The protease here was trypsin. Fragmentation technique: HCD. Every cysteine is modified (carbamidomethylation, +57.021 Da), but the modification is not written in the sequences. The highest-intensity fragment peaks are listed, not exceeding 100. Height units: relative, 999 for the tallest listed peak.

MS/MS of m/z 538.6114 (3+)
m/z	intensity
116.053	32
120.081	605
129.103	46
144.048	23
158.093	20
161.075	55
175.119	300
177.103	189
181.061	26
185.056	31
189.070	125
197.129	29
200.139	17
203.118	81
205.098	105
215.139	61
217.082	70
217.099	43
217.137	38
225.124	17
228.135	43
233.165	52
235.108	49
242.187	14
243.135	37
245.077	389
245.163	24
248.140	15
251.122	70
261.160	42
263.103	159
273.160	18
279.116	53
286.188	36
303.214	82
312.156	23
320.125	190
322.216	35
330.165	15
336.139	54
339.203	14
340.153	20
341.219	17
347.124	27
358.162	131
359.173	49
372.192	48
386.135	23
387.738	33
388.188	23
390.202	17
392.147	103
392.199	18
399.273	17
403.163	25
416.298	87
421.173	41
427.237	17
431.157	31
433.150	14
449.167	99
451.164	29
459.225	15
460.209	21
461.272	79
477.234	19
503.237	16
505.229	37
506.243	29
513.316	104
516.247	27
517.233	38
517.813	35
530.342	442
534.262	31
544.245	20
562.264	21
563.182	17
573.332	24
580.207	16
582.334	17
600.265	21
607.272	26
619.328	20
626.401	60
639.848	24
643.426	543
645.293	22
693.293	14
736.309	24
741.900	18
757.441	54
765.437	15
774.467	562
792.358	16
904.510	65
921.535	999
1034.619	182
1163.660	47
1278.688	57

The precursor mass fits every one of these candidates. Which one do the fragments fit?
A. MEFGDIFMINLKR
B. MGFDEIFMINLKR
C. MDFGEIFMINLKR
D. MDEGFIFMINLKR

MGFDEIFMINLKR, candidate B. Matching the b and y ions to the spectrum gives 15 for A, 22 for B, 18 for C and 15 for D.

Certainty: 99%
What each peak is: [(120.081, "immonium F"), (158.093, "y1-NH3+"), (161.075, "a2+"), (175.119, "y1+"), (177.103, "int(GF-CO)"), (189.070, "b2+"), (200.139, "y3-NH3++"), (205.098, "int(GF)"), (215.139, "int(EI-CO)"), (217.082, "int(DE-CO)"), (225.124, "int(EI-H2O)"), (228.135, "int(IN)"), (233.165, "int(IF-CO)"), (235.108, "int(FD-CO)"), (242.187, "int(LK)"), (243.135, "int(EI)"), (245.077, "int(DE)"), (251.122, "int(FM-CO)"), (261.160, "int(IF)"), (263.103, "int(FD)"), (279.116, "int(FM)"), (286.188, "y2-NH3+"), (303.214, "y2+"), (320.125, "int(GFD)"), (322.216, "y5++"), (336.139, "b3+"), (340.153, "int(DEI-H2O)"), (341.219, "int(INL)"), (358.162, "int(DEI)"), (359.173, "int(MIN)"), (372.192, "int(EIF-H2O)"), (387.738, "y6++"), (390.202, "int(EIF)"), (392.147, "int(FDE)"), (392.199, "int(IFM)"), (399.273, "y3-NH3+"), (416.298, "y3+"), (433.150, "b4-H2O+"), (449.167, "int(GFDE)"), (451.164, "b4+"), (461.272, "y7++"), (505.229, "int(FDEI)"), (506.243, "int(FMIN)"), (513.316, "y4-NH3+"), (517.813, "y8++"), (530.342, "y4+"), (573.332, "y9-H2O++"), (580.207, "b5+"), (582.334, "y9++"), (626.401, "y5-NH3+"), (639.848, "y10++"), (643.426, "y5+"), (693.293, "b6+"), (741.900, "y12++"), (757.441, "y6-NH3+"), (774.467, "y6+"), (904.510, "y7-NH3+"), (921.535, "y7+"), (1034.619, "y8+"), (1163.660, "y9+"), (1278.688, "y10+")]